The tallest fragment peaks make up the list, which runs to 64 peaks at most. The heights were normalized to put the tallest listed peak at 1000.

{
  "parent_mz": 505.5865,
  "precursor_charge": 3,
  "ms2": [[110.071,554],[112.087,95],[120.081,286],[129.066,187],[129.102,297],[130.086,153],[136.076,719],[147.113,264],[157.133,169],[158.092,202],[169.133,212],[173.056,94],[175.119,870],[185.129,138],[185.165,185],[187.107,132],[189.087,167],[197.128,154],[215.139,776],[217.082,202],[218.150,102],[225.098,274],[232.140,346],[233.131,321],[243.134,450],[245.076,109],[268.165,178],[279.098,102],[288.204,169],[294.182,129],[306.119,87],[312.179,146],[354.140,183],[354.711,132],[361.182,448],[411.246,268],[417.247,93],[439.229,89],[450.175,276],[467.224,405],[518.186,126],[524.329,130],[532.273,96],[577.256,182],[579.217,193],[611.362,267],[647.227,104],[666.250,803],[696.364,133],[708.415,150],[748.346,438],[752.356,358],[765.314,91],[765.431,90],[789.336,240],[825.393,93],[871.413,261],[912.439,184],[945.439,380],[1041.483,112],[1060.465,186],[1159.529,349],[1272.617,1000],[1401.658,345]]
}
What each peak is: 175.119 y1; 232.140 y2; 361.182 y3; 577.256 y5; 789.336 y7; 945.439 y8; 1060.465 y9; 1159.529 y10; 1272.617 y11; 1401.658 y12; 243.134 b2; 158.092 y1-NH3; 215.139 a2; 112.087 immonium R-NH3
Putative peptide: LELVDRPDTDEGR
Confidence in the match: near certain, 99%
Other possibilities: none close
Chemical formula: C62H103N19O25 | Theoretical neutral mass: 1513.7372 Da | Precursor error: +0.3 ppm | Matched intensity: 36% | Cleavages seen: 10 of 12 | Neutral mass: 1513.738 Da

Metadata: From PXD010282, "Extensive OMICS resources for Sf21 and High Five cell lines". Species in the dataset: Spodoptera frugiperda and Trichoplusia ni. Conditions of this sample: strain: Sf21; material: cells; extract: tryptic peptides, high pH reversed-phase prefractionated; method: MaxQuant Andromeda peak list, HCD FTMS. Proteolysis: trypsin. Processing: isotope clusters collapsed and converted to charge 1; other peaks left as measured.